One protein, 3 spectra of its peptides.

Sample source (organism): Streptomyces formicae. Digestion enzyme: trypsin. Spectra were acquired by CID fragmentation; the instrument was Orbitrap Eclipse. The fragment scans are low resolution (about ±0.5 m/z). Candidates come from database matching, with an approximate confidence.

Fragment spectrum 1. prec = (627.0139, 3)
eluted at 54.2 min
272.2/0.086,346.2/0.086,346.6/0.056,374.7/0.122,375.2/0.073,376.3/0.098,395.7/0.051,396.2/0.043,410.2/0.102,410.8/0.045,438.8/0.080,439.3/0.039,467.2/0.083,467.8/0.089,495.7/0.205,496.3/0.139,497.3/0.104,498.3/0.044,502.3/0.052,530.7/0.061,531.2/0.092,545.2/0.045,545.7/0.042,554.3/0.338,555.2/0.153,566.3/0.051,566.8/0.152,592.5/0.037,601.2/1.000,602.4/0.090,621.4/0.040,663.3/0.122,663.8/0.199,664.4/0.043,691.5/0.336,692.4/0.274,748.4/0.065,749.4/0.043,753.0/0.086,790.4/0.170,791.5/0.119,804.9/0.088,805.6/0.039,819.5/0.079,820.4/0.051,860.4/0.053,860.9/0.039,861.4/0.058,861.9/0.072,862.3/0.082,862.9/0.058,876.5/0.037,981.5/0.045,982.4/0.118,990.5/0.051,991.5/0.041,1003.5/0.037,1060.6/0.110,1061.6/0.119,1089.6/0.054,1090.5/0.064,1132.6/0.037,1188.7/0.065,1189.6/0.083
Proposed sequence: [TMTpro]-APQFAGGGVVHGPQPR [very strong, 99%]
Fragment ions: [(272.2, "y2"), (346.2, "y6²⁺"), (374.7, "b4²⁺"), (376.3, "b1"), (395.7, "y7²⁺"), (410.2, "b5²⁺"), (438.8, "b6²⁺"), (467.2, "b7²⁺"), (495.7, "b8²⁺"), (497.3, "y4"), (498.3, "y4 isotope"), (531.2, "y11²⁺"), (545.2, "b9²⁺"), (554.3, "y5"), (555.2, "y5 isotope"), (566.8, "y12²⁺"), (601.2, "b3"), (602.4, "b3 isotope"), (663.8, "b11²⁺"), (691.5, "y6"), (748.4, "b4"), (790.4, "y7"), (819.5, "b5"), (820.4, "b5 isotope"), (876.5, "b6"), (990.5, "b8"), (1003.5, "y10"), (1060.6, "y11"), (1089.6, "b9"), (1188.7, "b10")]

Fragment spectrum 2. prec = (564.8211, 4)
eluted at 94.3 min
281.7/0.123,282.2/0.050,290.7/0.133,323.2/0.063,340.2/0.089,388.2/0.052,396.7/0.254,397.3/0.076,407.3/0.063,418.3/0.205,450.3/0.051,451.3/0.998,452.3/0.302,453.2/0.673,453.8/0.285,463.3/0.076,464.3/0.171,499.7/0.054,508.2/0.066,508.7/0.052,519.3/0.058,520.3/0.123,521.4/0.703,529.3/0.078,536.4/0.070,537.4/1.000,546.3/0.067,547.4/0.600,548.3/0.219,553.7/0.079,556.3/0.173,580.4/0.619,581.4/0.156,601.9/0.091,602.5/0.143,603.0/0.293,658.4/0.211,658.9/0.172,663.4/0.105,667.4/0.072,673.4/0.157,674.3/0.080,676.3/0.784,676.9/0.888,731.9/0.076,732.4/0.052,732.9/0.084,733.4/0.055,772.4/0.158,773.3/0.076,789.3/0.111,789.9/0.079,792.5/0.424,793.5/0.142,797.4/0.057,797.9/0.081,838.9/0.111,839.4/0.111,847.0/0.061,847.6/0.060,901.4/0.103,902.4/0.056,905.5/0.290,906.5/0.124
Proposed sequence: [TMTpro]-TGTVELPAEIFDVEK[TMTpro] [very strong, 99%]
Fragment ions: [(290.7, "y2²⁺"), (340.2, "y3²⁺"), (451.3, "y1"), (452.3, "y1 isotope"), (463.3, "b2"), (536.4, "a3"), (537.4, "b8²⁺"), (546.3, "b3-H2O"), (580.4, "y2"), (581.4, "y2 isotope"), (601.9, "b9²⁺"), (658.4, "b10²⁺"), (663.4, "b4"), (676.3, "y9²⁺"), (731.9, "b11²⁺"), (732.9, "y10²⁺"), (789.3, "b12²⁺"), (792.5, "b5"), (793.5, "b5 isotope"), (797.9, "y11²⁺"), (839.4, "b13²⁺"), (847.0, "y12²⁺"), (905.5, "b6"), (906.5, "b6 isotope")]

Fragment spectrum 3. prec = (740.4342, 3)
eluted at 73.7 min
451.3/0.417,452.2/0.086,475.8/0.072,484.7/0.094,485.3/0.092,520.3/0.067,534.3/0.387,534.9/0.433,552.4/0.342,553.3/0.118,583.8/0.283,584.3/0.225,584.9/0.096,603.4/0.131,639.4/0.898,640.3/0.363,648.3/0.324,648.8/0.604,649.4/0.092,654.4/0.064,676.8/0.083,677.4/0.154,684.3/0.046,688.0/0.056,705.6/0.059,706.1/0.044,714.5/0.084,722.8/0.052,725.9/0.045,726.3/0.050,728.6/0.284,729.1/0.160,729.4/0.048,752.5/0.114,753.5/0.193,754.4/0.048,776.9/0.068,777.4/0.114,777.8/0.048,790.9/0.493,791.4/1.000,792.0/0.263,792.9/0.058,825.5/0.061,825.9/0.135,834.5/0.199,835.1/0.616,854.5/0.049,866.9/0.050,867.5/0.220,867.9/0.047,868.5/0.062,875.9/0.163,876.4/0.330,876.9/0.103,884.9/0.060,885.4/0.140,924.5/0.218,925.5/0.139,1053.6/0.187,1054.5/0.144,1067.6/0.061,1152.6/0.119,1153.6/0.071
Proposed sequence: [TMTpro]-IHVVTNVVEGDISTK[TMTpro] [very strong, 99%]
Fragment ions: [(451.3, "y1"), (452.2, "y1 isotope"), (484.7, "b6²⁺"), (534.3, "b7²⁺"), (552.4, "y2"), (553.3, "y2 isotope"), (583.8, "b8²⁺"), (639.4, "y3"), (640.3, "y3 isotope"), (648.8, "b9²⁺"), (654.4, "b3"), (677.4, "b10²⁺"), (752.5, "y4"), (753.5, "b4"), (754.4, "b4 isotope"), (791.4, "b12²⁺"), (825.5, "b13-H2O²⁺"), (834.5, "b13²⁺"), (854.5, "b5"), (867.5, "y5"), (875.9, "b14-H2O²⁺"), (885.4, "b14²⁺"), (924.5, "y6"), (925.5, "y6 isotope"), (1053.6, "y7"), (1054.5, "y7 isotope"), (1067.6, "b7"), (1152.6, "y8"), (1153.6, "y8 isotope")]

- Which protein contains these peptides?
  Large ribosomal subunit protein uL4 (rplD, A0A291QEB1).

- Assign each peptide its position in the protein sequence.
  TGTVELPAEIFDVEK (14-28), APQFAGGGVVHGPQPR (81-96), IHVVTNVVEGDISTK (124-138).

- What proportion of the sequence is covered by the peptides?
  Covered residues: 46/217 (21%).